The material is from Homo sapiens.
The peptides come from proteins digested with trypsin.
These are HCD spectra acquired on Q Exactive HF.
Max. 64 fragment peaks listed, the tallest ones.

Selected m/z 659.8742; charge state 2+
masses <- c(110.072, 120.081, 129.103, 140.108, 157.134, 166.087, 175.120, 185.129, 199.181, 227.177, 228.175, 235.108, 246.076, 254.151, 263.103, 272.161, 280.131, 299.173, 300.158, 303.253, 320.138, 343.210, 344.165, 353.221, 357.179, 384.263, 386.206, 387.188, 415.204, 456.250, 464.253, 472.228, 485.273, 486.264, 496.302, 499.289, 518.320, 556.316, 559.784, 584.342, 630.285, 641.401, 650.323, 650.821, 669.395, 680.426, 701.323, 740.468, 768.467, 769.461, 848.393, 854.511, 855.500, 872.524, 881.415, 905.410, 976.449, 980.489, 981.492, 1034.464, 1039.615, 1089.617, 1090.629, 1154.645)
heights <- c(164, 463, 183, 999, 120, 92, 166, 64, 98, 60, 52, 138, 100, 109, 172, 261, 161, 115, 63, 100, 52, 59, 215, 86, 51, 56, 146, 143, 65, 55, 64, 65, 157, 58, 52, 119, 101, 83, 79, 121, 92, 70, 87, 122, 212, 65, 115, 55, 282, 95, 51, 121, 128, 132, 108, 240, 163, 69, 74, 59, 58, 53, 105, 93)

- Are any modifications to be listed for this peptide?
  Yes (propionylation on K10).

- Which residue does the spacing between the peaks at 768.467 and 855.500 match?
  Gap: 87.033 | Match: serine (S) | Residue mass: 87.032

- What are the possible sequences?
  LAKADGIVSK(prop)NF [90%]

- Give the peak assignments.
  * 166.09 = y1
* 280.13 = y2
* 464.25 = y3
* 185.13 = b2
* 384.26 = b4
* 499.29 = b5
* 556.32 = b6
* 669.40 = b7
* 768.47 = b8
* 855.50 = b9
* 1039.62 = b10
* 263.10 = y2-NH3
* 157.13 = a2
* 641.40 = a7
* 740.47 = a8
* 357.18 = int(ADGI)
* 386.21 = int(SK(prop)N)
* 485.27 = int(VSK(prop)N)
* 120.08 = F immonium

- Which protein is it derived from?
  Small ribosomal subunit protein eS21 (RPS21, P63220), residues 72 to 83.